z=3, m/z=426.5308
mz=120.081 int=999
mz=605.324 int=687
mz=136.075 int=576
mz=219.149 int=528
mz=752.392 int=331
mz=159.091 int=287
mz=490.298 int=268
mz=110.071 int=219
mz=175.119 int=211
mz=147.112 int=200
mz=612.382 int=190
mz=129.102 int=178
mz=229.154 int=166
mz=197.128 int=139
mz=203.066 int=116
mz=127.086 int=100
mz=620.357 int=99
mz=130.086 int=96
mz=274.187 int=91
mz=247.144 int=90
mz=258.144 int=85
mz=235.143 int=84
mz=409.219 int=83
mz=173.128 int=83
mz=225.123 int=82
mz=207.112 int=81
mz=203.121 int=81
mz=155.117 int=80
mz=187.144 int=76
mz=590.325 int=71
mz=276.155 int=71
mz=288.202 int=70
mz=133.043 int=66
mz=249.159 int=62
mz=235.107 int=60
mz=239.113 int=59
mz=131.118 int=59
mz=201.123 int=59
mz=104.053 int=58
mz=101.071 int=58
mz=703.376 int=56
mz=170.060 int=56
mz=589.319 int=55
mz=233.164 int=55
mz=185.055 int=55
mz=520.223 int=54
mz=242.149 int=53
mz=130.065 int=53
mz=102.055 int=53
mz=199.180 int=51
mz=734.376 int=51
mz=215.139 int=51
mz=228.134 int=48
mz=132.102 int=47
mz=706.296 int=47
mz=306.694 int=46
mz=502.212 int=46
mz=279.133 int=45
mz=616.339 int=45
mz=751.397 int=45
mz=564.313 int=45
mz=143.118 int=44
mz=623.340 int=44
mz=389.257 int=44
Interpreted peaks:
147.112 → y1
276.155 → y2
520.223 → y4
706.296 → y5
239.113 → b2
409.219 → b4
129.102 → y1-H2O
130.086 → y1-NH3
258.144 → y2-H2O
502.212 → y4-H2O
102.055 → E immonium
110.071 → H immonium
136.075 → Y immonium
159.091 → W immonium
First choice: HTLGYWEDEK (0.99)
Modified residues: none
Chemical formula: C58H80N14O19
Mass error: -1.4 ppm
Explained intensity: 25%
Bond coverage: 6 of 9
Stretches of unproven order: H1-T2, L3-G4, E7-D8

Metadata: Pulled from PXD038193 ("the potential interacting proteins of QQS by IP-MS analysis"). Sample: Arabidopsis thaliana. Protease: trypsin. Note that the data were acquired on LTQ with HCD fragmentation.